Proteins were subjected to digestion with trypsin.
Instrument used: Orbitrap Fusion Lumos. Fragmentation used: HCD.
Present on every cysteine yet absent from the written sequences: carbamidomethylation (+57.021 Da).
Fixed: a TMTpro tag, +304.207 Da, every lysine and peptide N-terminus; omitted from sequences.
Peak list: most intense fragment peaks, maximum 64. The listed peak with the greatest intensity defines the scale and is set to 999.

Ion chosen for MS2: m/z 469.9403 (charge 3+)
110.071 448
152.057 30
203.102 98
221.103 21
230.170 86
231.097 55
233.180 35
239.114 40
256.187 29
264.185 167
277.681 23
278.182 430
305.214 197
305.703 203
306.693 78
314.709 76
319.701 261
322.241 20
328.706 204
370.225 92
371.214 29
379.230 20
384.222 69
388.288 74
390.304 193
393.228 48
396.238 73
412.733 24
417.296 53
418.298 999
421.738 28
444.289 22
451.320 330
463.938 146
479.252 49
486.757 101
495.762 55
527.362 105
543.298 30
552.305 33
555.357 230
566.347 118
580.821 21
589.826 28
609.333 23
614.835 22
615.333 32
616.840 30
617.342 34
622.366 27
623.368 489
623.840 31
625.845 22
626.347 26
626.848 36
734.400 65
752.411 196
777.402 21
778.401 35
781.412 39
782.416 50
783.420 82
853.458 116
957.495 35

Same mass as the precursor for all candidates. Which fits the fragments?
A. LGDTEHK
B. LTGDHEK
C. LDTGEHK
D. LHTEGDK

D, LHTEGDK. How many b and y ions does each candidate match? 5 for A, 5 for B, 5 for C and 14 for D.

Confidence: 0.99
Ion assignments: y1 = 451.320, y2 = 566.347, y3 = 623.368, y4 = 752.411, y5 = 853.458, y6²⁺ = 495.762, b1 = 418.298, b2 = 555.357, b2²⁺ = 278.182, b3²⁺ = 328.706, b4²⁺ = 393.228, b5²⁺ = 421.738, b6 = 957.495, b6²⁺ = 479.252, y4-H2O = 734.400, y6-H2O²⁺ = 486.757, b3-H2O²⁺ = 319.701, b4-H2O²⁺ = 384.222, b5-H2O²⁺ = 412.733, a1 = 390.304, a2 = 527.362, precursor-H2O³⁺ = 463.938, int. TE-CO = 203.102, int. HT-H2O = 221.103, int. TE = 231.097, int. HT = 239.114, imm H = 110.071, intact tag = 305.214